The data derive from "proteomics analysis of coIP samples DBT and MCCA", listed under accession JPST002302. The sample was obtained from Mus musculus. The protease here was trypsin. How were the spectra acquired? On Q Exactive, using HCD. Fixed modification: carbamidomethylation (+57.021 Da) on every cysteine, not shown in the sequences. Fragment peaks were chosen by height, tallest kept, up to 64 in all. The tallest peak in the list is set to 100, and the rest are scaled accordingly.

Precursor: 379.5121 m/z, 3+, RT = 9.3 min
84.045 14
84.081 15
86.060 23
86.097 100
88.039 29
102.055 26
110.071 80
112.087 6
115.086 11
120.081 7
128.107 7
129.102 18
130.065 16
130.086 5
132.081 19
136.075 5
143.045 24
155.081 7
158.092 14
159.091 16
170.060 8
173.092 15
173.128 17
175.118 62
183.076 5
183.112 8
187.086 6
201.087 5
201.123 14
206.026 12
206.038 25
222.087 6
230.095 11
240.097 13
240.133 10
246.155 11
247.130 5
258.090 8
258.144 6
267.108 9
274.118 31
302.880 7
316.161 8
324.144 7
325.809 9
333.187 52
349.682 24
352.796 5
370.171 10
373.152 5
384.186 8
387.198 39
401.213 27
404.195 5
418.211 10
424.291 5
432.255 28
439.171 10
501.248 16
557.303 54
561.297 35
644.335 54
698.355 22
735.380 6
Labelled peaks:
- 175.118: y1
- 246.155: y2
- 333.187: y3
- 432.255: y4
- 561.297: y5
- 698.355: y6
- 349.682: y6++
- 418.211: y7++
- 439.171: b3
- 158.092: y1-NH3
- 316.161: y3-NH3
- 88.039: a1
- 274.118: a2
- 240.133: int. VSA-H2O
- 258.144: int. VSA
- 84.045: Imm-E-H2O
- 102.055: Imm-E
- 110.071: Imm-H
- 112.087: Imm-R-NH3
- 159.091: Imm-W
Candidate sequences: {"DWHHEVSAR": 0.99}
Mods: none
Formula: C49H69N17O15
Backbone bonds with an ion: 7 of 8
Measured neutral mass: 1135.514 Da